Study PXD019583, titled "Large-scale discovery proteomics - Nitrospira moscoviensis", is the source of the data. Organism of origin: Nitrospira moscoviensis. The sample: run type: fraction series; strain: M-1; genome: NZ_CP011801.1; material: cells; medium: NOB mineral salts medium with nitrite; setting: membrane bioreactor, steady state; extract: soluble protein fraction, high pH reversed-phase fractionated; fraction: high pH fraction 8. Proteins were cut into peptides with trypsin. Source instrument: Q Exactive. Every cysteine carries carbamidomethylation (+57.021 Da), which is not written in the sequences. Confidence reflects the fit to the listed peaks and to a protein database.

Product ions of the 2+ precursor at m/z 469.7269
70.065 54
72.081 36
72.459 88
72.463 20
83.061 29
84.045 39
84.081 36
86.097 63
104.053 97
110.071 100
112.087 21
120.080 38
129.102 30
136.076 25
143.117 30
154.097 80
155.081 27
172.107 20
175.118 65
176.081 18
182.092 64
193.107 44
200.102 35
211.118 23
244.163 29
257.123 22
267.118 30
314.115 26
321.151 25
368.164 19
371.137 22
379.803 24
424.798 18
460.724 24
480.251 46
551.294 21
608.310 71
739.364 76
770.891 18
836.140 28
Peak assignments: 175.118 (y1 +R) | 480.251 (y4 +AAY) | 551.294 (y5 +A) | 608.310 (y6 +G) | 739.364 (y7 +M) | 200.102 (b2 +QA) | 321.151 (y2-NH3) | 182.092 (b2-H2O) | 314.115 (b3-NH3) | 371.137 (b4-NH3) | 172.107 (a2) | 460.724 (parent-H2O²⁺) | 84.045 (imm. Q-NH3) | 104.053 (imm. M) | 112.087 (imm. R-NH3) | 136.076 (imm. Y)
Top hit: QAMGAAAYR (very strong)
Modified residues: none; Calculated mass: 937.4440 Da; Share of listed intensity explained: 43%; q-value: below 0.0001; From protein: 3-oxoacyl-[acyl-carrier-protein] synthase 2 (fabF, A0A0K2G7X6); Location: 323-331; Species: Nitrospira moscoviensis; Measured neutral mass: 937.439 Da; Order taken from the database: Q1-A2, A6-Y8